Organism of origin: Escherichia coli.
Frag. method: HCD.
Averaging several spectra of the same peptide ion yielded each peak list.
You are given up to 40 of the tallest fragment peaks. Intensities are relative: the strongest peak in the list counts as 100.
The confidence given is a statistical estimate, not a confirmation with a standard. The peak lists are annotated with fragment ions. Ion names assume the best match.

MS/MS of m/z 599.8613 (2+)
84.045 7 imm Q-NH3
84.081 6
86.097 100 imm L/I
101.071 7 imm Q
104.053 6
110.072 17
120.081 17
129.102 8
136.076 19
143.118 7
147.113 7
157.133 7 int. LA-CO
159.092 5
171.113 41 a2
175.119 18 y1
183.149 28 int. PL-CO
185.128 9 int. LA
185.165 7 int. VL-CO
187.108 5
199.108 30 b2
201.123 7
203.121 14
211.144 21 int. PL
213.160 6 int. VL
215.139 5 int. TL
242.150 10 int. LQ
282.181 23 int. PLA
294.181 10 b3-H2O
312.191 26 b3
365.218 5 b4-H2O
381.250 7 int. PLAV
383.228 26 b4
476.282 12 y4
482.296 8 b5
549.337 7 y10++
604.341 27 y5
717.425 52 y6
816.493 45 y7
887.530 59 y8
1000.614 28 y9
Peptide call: TPLAVLQSTLR (99%)
Modifications: none
Formula: C53H95N15O16
Calculated monoisotopic mass: 1197.7081 Da
Cleavages seen: 8 of 10